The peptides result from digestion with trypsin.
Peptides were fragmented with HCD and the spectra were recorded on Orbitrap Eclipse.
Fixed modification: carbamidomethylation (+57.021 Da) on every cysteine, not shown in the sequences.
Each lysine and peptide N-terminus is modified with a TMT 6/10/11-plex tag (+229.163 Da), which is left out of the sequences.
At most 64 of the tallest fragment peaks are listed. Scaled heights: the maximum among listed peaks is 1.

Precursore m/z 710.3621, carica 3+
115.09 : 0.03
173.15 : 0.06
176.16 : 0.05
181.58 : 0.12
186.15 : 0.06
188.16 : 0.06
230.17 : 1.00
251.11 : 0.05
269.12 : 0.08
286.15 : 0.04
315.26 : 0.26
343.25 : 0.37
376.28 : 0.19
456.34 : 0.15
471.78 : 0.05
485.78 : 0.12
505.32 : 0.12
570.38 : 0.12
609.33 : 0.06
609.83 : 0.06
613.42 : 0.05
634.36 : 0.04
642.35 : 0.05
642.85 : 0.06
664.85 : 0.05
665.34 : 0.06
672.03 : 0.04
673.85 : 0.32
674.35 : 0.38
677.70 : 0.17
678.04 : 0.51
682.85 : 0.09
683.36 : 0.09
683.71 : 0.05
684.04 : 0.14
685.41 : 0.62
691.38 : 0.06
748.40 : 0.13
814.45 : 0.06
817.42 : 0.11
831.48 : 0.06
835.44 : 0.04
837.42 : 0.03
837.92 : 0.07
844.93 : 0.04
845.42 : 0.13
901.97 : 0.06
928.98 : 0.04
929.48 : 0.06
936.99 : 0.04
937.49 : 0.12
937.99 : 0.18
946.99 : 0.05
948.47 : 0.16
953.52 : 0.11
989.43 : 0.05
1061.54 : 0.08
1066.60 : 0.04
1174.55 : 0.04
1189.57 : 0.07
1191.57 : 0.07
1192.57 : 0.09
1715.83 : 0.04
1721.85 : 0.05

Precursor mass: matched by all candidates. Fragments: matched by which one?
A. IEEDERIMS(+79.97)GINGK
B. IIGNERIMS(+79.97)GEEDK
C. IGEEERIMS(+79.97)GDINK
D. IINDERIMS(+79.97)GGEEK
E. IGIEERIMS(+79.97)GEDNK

D (IINDERIMS(+79.97)GGEEK). Ion types: b and y; matched: 3 for A, 3 for B, 2 for C, 11 for D and 2 for E.

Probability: 0.99
Peak assignments: cleaved tag at 230.17, internal ER at 286.15, a1 at 315.26, b1 at 343.25, y1 at 376.28, b2 at 456.34, b6++ at 485.78, y2 at 505.32, b3 at 570.38, y9-H3PO4++ at 609.33, y9-H3PO4++ iso1 at 609.83, y3 at 634.36, b9-H3PO4++ at 642.35, b9-H3PO4++ iso1 at 642.85, y10-H3PO4++ at 673.85, y4-NH3 at 674.35, prec-H3PO4+++ at 677.70, b4 at 685.41, y4 at 691.38, y5 at 748.40, b5 at 814.45, y6-H3PO4 at 817.42, y13-H3PO4++ at 844.93, y7-H3PO4 at 948.47, b6-NH3 at 953.52, y8-H3PO4 at 1061.54, b7-NH3 at 1066.60